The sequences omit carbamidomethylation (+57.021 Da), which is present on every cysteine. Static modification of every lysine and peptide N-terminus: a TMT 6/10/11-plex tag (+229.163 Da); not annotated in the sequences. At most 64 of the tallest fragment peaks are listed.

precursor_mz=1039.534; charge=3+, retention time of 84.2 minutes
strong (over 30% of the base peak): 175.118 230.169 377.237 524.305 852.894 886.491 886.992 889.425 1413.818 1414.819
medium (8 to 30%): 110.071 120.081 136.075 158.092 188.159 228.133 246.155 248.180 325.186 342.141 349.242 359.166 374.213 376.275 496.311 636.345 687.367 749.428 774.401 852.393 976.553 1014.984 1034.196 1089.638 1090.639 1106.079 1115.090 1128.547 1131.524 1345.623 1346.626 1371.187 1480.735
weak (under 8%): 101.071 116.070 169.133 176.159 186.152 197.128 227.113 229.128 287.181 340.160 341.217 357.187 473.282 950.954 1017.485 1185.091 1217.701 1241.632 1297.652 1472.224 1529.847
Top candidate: FFYSDQNVDSRDPVQLNLLYVQAR [99%]
Mods: only the fixed ones; Matched intensity: 80%; Backbone bonds with an ion: 18 of 23; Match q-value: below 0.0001
Peak annotations:
101.071 imm Q
120.081 imm F
136.075 imm Y
158.092 y(1)-17
169.133 int PV-28
175.118 y(1)
197.128 int PV
228.133 int VQ
229.128 y(2)-17
230.169 whole tag
246.155 y(2)
325.186 int PVQ
341.217 int VQL
349.242 a(1)
357.187 y(3)-17
359.166 int DSR
374.213 y(3)
377.237 b(1)
473.282 y(4)
496.311 a(2)
524.305 b(2)
636.345 y(5)
687.367 b(3)
749.428 y(6)
774.401 b(4)
852.393 b(12)^2
852.894 b(12)^2 isotope
886.491 y(15)^2
886.992 y(15)^2 isotope
889.425 b(5)
976.553 y(8)
1017.485 b(6)
1089.638 y(9)
1090.639 y(9) isotope
1106.079 y(19)-17^2
1131.524 b(7)
1217.701 y(10)
1345.623 b(9)
1346.626 b(9) isotope
1413.818 y(12)
1414.819 y(12) isotope

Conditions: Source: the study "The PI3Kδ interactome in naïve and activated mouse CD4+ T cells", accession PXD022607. The sample was sourced from Mus musculus. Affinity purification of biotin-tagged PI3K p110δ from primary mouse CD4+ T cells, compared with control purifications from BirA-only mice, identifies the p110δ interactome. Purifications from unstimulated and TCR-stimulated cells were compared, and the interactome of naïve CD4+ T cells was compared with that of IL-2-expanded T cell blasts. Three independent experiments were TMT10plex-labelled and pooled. The sample: material: CD4+ T cell blasts; extract: streptavidin affinity purification; mixed: p110δ-AviTag vs control pull-down, unstimulated vs TCR-stimulated. The proteins had been digested by trypsin. Fragment spectra were generated by HCD and measured on Q Exactive Plus.